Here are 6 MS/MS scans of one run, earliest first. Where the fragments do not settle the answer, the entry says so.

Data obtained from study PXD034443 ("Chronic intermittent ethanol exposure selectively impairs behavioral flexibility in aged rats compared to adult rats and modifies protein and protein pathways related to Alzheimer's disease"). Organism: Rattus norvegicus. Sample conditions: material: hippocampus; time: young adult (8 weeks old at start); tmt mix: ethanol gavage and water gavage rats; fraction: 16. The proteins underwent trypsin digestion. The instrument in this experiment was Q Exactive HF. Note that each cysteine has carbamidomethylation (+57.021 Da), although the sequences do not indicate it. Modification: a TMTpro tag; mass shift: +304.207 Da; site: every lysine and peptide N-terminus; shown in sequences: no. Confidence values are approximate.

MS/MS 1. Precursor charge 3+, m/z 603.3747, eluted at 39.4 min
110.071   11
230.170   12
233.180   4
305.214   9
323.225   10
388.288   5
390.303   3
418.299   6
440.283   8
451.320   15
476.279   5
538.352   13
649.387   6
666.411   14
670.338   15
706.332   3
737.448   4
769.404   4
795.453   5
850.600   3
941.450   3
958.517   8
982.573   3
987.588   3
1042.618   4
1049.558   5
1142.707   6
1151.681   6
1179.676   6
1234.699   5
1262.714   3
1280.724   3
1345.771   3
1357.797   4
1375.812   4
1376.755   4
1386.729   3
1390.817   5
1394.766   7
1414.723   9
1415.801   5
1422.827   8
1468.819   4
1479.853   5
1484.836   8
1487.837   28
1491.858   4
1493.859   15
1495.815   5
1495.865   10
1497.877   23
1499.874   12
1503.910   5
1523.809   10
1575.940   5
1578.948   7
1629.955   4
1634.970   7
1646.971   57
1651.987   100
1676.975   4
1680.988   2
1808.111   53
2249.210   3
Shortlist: {"LKYESQK": "70%", "LKEYSQK": "10%", "LKYEQSK": "10%"}
Observed mass: 1807.102 Da
Assigned peaks, assuming the first: 305.214 whole tag, 390.303 a1, 418.299 b1, 451.320 y1, 649.387 y3-NH3, 666.411 y3, 795.453 y4, 850.600 b2, 958.517 y5, 1142.707 b4, 1357.797 b6, 1390.817 y6, 1808.111 precursor

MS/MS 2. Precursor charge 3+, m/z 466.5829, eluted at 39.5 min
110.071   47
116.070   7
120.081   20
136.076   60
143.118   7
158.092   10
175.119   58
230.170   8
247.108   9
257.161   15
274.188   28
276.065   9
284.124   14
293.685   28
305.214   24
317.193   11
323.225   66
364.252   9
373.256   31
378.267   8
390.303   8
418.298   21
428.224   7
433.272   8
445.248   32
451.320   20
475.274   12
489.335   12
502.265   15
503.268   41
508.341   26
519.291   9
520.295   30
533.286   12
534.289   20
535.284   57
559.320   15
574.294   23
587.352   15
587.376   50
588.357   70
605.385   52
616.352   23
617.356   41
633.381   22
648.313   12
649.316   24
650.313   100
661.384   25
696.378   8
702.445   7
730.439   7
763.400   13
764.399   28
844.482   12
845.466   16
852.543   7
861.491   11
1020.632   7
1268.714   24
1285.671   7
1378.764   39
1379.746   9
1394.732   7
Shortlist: {"IADGYEQAAR": "99%"}
Formula: C54[13C]7H97N15[15N]2O20
Mass error: -0.2 ppm
Intensity explained: 20%
Observed mass: 1396.727 Da
Order taken from the database: D3-G4
Assigned peaks: 136.076 Y immonium, 158.092 y1-NH3, 175.119 y1, 305.214 whole tag, 317.193 y3, 390.303 a1, 418.298 b1, 428.224 y4-NH3, 445.248 y4, 489.335 b2, 574.294 y5, 661.384 b4

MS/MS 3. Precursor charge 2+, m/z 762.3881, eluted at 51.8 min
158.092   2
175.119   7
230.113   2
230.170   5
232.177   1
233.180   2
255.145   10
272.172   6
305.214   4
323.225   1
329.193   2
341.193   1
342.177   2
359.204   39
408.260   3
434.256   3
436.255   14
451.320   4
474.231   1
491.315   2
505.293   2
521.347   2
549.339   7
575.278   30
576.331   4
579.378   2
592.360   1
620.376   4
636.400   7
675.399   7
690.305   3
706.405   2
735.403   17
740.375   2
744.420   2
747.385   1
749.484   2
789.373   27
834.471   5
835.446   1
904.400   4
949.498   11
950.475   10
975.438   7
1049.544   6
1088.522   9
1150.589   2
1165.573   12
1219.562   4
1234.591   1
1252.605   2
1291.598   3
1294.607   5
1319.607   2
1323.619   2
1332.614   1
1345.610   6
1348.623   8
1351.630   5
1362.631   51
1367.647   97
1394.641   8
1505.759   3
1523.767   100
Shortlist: {"MIADVDTDSPR": "99%"}
Formula: C57[13C]7H107N15[15N]2O23S
Mass error: -0.4 ppm
Intensity explained: 55%
Observed mass: 1522.762 Da
Order taken from the database: none
Assigned peaks: 158.092 y1-NH3, 175.119 y1, 255.145 y2-NH3, 272.172 y2, 305.214 whole tag, 341.193 y3-H2O, 342.177 y3-NH3, 359.204 y3, 408.260 a1, 436.255 b1, 474.231 y4, 521.347 a2, 549.339 b2, 575.278 y5, 620.376 b3, 690.305 y6, 735.403 b4, 789.373 y7, 834.471 b5, 904.400 y8, 949.498 b6, 975.438 y9, 1088.522 y10, 1165.573 b8, 1234.591 b9-H2O, 1252.605 b9, 1523.767 precursor
Likely also present: SVTNEDVTQEQLGGAK, 3+, precursor 762.08. Ions: 451.320 y1, 491.315 b2, 579.378 y3, 592.360 b3, 636.400 y4, 706.405 b4, 749.484 y5, 835.446 b5, 950.475 b6, 1049.544 b7, 1150.589 b8

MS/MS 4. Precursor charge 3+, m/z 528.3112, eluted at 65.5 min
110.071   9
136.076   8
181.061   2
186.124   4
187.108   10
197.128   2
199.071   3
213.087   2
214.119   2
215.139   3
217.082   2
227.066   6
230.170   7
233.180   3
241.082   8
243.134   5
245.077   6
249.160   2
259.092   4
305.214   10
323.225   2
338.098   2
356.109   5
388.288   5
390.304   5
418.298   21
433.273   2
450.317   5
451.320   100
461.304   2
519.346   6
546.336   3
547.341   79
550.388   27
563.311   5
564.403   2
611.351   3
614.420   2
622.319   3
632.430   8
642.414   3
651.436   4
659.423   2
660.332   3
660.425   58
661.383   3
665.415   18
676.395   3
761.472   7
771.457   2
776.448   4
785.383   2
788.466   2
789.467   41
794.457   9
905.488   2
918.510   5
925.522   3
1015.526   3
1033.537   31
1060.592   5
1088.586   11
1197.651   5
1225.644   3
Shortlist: {"LELEEDVK": "99%"}
Formula: C58[13C]14H121N11[15N]4O23
Mass error: +0.4 ppm
Intensity explained: 78%
Observed mass: 1581.912 Da
Order taken from the database: none
Assigned peaks: 215.139 int EL-CO, 217.082 int ED-CO, 227.066 int ED-H2O, 241.082 int EE-H2O, 243.134 int EL, 245.077 int ED, 259.092 int EE, 305.214 whole tag, 390.304 a1, 418.298 b1, 451.320 y1, 519.346 a2, 547.341 b2, 550.388 y2, 632.430 a3, 642.414 b3-H2O, 660.425 b3, 665.415 y3, 761.472 a4, 771.457 b4-H2O, 776.448 y4-H2O, 789.467 b4, 794.457 y4, 905.488 y5-H2O, 918.510 b5, 1015.526 b6-H2O, 1033.537 b6

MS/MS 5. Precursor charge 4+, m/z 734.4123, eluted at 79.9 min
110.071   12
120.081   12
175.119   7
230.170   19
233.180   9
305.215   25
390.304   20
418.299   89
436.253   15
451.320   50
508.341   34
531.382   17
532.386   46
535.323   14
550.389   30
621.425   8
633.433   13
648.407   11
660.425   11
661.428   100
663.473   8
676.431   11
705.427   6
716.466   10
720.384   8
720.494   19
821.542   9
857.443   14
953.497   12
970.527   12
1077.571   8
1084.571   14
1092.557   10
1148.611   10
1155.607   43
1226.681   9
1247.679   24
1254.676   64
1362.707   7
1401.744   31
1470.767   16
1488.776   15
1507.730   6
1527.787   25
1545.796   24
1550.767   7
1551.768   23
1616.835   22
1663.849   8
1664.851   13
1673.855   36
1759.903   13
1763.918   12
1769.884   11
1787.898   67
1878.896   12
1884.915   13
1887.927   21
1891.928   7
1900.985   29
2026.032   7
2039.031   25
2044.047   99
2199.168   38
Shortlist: {"EQASHLGGAVFSGAGNIAAATGLVK": "99%"}
Formula: C117[13C]14H214N32[15N]4O39
Mass error: -0.6 ppm
Intensity explained: 45%
Observed mass: 2933.620 Da
Order taken from the database: E1-S4
Assigned peaks: 110.071 H immonium, 120.081 F immonium, 305.215 whole tag, 451.320 y1, 550.389 y2, 663.473 y3, 720.384 b4, 720.494 y4, 821.542 y5, 857.443 b5, 953.497 b6-NH3, 970.527 b6, 1084.571 b8, 1155.607 b9, 1226.681 a10, 1254.676 b10, 1401.744 b11, 1470.767 b12-H2O, 1488.776 b12, 1527.787 b13-H2O, 1545.796 b13, 1616.835 b14, 1673.855 b15, 1759.903 a16, 1769.884 b16-H2O, 1787.898 b16, 1900.985 b17, 2026.032 b19-NH3

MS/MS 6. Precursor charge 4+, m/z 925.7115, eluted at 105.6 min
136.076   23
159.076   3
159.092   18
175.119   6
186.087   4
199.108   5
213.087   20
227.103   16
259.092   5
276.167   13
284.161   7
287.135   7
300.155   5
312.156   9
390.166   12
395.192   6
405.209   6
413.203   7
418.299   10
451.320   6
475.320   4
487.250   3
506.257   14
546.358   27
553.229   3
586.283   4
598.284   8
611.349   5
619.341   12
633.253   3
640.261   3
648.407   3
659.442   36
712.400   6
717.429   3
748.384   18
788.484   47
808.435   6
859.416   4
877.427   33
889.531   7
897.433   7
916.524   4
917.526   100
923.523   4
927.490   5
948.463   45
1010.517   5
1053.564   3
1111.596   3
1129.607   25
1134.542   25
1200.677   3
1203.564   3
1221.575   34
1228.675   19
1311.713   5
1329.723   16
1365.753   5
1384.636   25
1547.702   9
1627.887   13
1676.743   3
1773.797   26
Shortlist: {"LGALEEPDVTGQLADLPEYYSWAEELTETR": "99%"}
Formula: C159[13C]7H252N36[15N]2O57
Mass error: +0.1 ppm
Intensity explained: 90%
Observed mass: 3698.817 Da
Order taken from the database: P7-D8, G11-L13, A14-L16
Assigned peaks: 136.076 Y immonium, 159.076 int TG, 159.092 W immonium, 175.119 y1, 186.087 int GQ, 199.108 int EP-CO, 213.087 int PD, 227.103 int EP, 259.092 int EE, 276.167 y2, 287.135 int TGQ, 300.155 int LAD, 312.156 int PDV, 390.166 int PEY, 405.209 y3, 413.203 int PDVT, 418.299 b1, 475.320 b2, 506.257 y4, 546.358 b3, 553.229 int PEYY, 598.284 int PDVTGQ, 619.341 y5, 640.261 int PEYYS, 659.442 b4, 748.384 y6, 788.484 b5, 859.416 y7-H2O, 877.427 y7, 889.531 a6, 917.526 b6, 948.463 y8, 1111.596 b8-H2O, 1129.607 b8, 1134.542 y9, 1200.677 a9, 1203.564 y10-H2O, 1221.575 y10, 1228.675 b9, 1311.713 b10-H2O, 1329.723 b10, 1384.636 y11, 1547.702 y12, 1627.887 b13, 1676.743 y13, 1773.797 y14